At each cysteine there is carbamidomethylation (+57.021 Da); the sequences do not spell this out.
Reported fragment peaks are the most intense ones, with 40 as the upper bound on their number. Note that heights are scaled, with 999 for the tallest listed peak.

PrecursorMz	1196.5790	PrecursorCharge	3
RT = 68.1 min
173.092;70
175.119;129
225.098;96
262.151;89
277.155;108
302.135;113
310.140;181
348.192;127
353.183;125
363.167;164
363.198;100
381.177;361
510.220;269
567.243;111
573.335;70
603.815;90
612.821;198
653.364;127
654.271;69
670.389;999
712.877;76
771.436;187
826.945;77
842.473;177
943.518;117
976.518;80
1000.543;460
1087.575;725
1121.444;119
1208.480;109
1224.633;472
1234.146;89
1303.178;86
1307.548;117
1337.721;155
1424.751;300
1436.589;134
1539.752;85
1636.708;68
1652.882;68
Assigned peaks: 175.12 -> y1 +R | 262.15 -> y2 +S | 363.20 -> y3 +T | 573.34 -> y5 +PL | 670.39 -> y6 +P | 771.44 -> y7 +T | 842.47 -> y8 +A | 943.52 -> y9 +T | 1000.54 -> y10 +G | 1087.58 -> y11 +S | 1224.63 -> y12 +H | 612.82 -> y12++ | 1337.72 -> y13 +L | 1424.75 -> y14 +S | 712.88 -> y14++ | 976.52 -> y19++ | 1234.15 -> y24++ | 1539.75 -> y31++ | 310.14 -> b3 +[Gln->pyro-Glu]-QPT | 381.18 -> b4 +A | 510.22 -> b5 +E | 567.24 -> b6 +G | 654.27 -> b7 +S | 1121.44 -> b12 | 1208.48 -> b13 +S | 1307.55 -> b14 +V | 1436.59 -> b15 +E | 1636.71 -> b17 +SL | 653.36 -> y6-NH3 | 603.82 -> y12-H2O++ | 363.17 -> b4-H2O | 353.18 -> a4 | 173.09 -> int TA | 225.10 -> int HS | 302.14 -> int TAE
Assignment: [Gln->pyro-Glu]-QPTAEGSGSDAHSVESLTAQNLSLHSGTATPPLTSR (confidence 99%)
Modifications: cyclisation to pyroglutamate on the N-terminus | Formula: C149H239N45O58 | Calculated monoisotopic mass: 3586.7136 Da | Mass error: +0.4 ppm | Intensity explained: 94% | Protein: CAP-Gly domain-containing linker protein 2 (CLIP2, Q9UDT6) | Residues: 148-183 | Neutral mass: 3586.715 Da

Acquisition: Origin (species): Homo sapiens. Recorded for this sample: clinical group: histologically normal; time: fetal; material: brain; extract: basic reversed-phase peptide fractionation; method: basic reversed-phase fractionation, LTQ Orbitrap Elite; fraction: 10. The protein sample was treated with trypsin for digestion. Peptides were fragmented with HCD.